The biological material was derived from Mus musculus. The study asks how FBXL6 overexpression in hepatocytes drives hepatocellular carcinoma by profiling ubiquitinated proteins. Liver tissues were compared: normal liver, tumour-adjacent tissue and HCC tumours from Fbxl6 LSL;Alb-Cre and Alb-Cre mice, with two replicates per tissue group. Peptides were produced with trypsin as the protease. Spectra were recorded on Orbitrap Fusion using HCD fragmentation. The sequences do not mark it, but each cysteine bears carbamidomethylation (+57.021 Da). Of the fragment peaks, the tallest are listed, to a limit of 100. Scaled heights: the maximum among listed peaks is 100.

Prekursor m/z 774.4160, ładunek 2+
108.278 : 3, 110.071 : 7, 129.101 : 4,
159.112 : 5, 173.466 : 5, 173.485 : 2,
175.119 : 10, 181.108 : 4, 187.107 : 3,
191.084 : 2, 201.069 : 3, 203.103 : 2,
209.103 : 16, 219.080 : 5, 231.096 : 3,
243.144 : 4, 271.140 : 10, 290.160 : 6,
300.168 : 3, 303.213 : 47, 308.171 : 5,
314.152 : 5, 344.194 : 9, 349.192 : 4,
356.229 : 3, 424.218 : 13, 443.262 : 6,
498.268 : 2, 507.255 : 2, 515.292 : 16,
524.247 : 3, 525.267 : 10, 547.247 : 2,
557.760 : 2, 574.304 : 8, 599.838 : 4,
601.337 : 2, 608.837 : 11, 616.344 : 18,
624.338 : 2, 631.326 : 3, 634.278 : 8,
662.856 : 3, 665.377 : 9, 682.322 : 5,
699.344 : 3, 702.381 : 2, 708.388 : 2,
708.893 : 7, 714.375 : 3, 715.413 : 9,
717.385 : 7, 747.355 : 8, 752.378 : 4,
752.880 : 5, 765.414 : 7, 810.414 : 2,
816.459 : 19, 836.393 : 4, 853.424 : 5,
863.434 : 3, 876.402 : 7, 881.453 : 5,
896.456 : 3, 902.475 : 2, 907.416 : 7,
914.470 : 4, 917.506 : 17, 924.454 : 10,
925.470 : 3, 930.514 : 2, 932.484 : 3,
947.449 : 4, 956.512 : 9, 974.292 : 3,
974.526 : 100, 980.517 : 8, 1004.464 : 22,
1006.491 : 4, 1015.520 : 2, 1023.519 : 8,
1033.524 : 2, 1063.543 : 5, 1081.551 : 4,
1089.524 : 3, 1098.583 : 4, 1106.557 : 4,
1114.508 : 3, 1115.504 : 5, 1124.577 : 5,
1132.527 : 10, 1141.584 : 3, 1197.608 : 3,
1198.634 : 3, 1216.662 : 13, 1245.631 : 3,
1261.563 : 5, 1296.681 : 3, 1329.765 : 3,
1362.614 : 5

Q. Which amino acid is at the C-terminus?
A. Arginine, written R.

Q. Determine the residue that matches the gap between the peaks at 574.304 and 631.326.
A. Taking the difference yields 57.022, in agreement with glycine (G), residue mass 57.021.

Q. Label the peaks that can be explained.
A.
ion	m/z
y9	974.526
y2	303.213
y7	816.459
y5	616.344
y8	917.506
y4	515.292
y10	1216.662
y10++	608.837
y1	175.119
y11++	665.377
y6	715.413
y9-H2O	956.512
b4	574.304
y12++	708.893
parent-H2O++	765.414
int SLK[GG]	443.262
b3-H2O	314.152
b2	219.080
b8-H2O	914.470
y10-H2O++	599.838
int LK[GG]	356.229
b8	932.484
int K[GG]G	300.168
b5	631.326
b2-H2O	201.069
b11	1245.631
y11	1329.765
b9	1033.524
y4-NH3	498.268
b9-H2O	1015.520
a2	191.084
int TT	203.103

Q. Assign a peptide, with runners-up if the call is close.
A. {"MSLK[GG]GTTVTPDKR": "99%"}